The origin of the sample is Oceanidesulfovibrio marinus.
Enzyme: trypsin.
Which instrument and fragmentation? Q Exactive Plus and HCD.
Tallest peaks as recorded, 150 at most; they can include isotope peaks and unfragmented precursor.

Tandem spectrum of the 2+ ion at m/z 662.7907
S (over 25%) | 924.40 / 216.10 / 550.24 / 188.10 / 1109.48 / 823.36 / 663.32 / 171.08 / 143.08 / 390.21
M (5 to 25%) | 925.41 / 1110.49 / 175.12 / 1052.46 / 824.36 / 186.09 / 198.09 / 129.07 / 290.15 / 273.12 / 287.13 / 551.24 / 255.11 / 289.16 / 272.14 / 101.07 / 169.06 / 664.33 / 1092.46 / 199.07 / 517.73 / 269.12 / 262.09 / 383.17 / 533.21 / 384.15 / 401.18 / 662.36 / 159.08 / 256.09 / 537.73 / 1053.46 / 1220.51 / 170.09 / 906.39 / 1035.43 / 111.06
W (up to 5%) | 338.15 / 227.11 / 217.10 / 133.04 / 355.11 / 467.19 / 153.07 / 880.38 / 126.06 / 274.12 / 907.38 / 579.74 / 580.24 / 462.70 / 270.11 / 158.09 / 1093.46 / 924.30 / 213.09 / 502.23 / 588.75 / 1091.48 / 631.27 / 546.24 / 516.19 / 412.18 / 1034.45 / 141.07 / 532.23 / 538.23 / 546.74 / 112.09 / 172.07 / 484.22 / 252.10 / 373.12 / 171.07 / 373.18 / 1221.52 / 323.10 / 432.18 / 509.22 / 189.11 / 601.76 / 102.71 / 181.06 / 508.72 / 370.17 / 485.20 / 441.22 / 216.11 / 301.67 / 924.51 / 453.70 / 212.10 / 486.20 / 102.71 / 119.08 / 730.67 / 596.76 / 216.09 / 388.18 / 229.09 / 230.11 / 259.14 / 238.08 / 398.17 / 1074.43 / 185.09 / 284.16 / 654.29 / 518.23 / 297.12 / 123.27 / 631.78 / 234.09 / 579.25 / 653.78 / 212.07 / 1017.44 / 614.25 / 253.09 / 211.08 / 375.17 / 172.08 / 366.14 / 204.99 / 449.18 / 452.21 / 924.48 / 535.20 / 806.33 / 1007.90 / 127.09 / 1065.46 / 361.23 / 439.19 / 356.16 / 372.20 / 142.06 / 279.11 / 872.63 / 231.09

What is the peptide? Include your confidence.
NTGQTC(+57.02)IC(+57.02)TNR
Match probability: 99%

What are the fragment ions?
m/z 175.12: y1
m/z 289.16: y2
m/z 390.21: y3
m/z 550.24: y4
m/z 823.36: y6
m/z 412.18: y6++
m/z 924.40: y7
m/z 462.70: y7++
m/z 1052.46: y8
m/z 1109.48: y9
m/z 216.10: b2
m/z 273.12: b3
m/z 401.18: b4
m/z 502.23: b5
m/z 158.09: y1-NH3
m/z 272.14: y2-NH3
m/z 372.20: y3-H2O
m/z 373.18: y3-NH3
m/z 532.23: y4-H2O
m/z 533.21: y4-NH3
m/z 806.33: y6-NH3
m/z 906.39: y7-H2O
m/z 907.38: y7-NH3
m/z 453.70: y7-H2O++
m/z 1034.45: y8-H2O
m/z 1035.43: y8-NH3
m/z 517.73: y8-H2O++
m/z 1091.48: y9-H2O
m/z 1092.46: y9-NH3
m/z 546.24: y9-H2O++
m/z 546.74: y9-NH3++
m/z 596.76: y10-H2O++
m/z 198.09: b2-H2O
m/z 199.07: b2-NH3
m/z 255.11: b3-H2O
m/z 256.09: b3-NH3
m/z 383.17: b4-H2O
m/z 384.15: b4-NH3
m/z 484.22: b5-H2O
m/z 485.20: b5-NH3
m/z 188.10: a2
m/z 653.78: precursor-H2O++
m/z 141.07: internal TG-H2O
m/z 159.08: internal TG
m/z 186.09: internal GQ
m/z 212.10: internal QT-H2O
m/z 230.11: internal QT
m/z 234.09: internal TC(+57.02)-CO
m/z 262.09: internal TC(+57.02)
m/z 269.12: internal TGQ-H2O
m/z 274.12: internal C(+57.02)I
m/z 287.13: internal TGQ
m/z 375.17: internal TC(+57.02)I
m/z 388.18: internal TGQT
m/z 535.20: internal TC(+57.02)IC(+57.02)
m/z 101.07: immonium Q
m/z 112.09: immonium R-NH3
m/z 133.04: immonium C(cam)
m/z 189.11: a2 13C
m/z 217.10: b2 13C
m/z 518.23: y8-H2O++ 13C
m/z 551.24: y4 13C
m/z 654.29: precursor-H2O++ 13C
m/z 824.36: y6 13C
m/z 925.41: y7 13C
m/z 1053.46: y8 13C
m/z 1093.46: y9-NH3 13C
m/z 1110.49: y9 13C

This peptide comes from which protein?
NAD-dependent succinate-semialdehyde dehydrogenase (E8L03_07105, A0ABX6NEH9), residues 284 to 294; it is shared, with other genes numbering 1.

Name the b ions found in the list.
b2, b3, b4 and b5.